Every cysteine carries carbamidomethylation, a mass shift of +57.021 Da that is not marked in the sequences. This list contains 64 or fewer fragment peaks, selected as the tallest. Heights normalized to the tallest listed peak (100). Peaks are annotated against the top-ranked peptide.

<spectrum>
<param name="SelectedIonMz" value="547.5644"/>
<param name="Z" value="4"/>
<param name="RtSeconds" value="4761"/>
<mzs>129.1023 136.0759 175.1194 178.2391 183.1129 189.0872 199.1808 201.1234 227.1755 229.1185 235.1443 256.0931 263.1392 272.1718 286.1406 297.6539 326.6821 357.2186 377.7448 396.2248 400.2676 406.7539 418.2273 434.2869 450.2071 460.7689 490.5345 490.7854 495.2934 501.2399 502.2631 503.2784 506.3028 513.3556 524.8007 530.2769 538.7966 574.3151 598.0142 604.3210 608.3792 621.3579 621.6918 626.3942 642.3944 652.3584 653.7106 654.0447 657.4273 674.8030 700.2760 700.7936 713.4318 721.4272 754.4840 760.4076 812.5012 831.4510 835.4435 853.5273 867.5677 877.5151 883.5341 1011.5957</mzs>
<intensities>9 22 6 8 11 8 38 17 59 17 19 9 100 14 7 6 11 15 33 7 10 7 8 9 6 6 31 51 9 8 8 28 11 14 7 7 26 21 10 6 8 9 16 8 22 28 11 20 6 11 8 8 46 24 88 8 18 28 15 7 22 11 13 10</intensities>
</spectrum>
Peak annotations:
y1+ +R: 175.1194
y2+ +P: 272.1718
y3+ +K: 400.2676
y4+ +I: 513.3556
y5+ +E: 642.3944
y6+ +A: 713.4318
y6++: 357.2186
y7+ +V: 812.5012
y7++: 406.7539
y8+ +A: 883.5341
y10+ +GA: 1011.5957
y10++: 506.3028
y19+++: 621.3579
y20+++ +P: 653.7106
y20++++: 490.5345
b2+ +LD: 229.1185
a2+: 201.1234
y20++++ 13C: 490.7854
y19+++ 13C: 621.6918
y20+++ 13C: 654.0447
Putative peptide: LDPAGRPDLAGLGAAVAEIKPR
Chance of being right: 99%
Could also be: nothing close
Modified residues: none; Chemical formula: C96H163N29O29; Error: +5.2 ppm; Bonds covered: 11 of 21; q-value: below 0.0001; Order taken from the database: L1-D2, A4-L12, G13-A14

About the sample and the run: Sample source (organism): Moorella thermoacetica ATCC 39073. Proteins extracted with 1% SDS and 8 M urea, sonicated, trypsin digested, C18 spin column cleanup; EASY-nano-LC 1200 coupled to Orbitrap Fusion Lumos, DDA, label-free. The sample: strain: ATCC 39073. Digestion: trypsin. MS2 spectra: HCD, acquired on Orbitrap Fusion Lumos.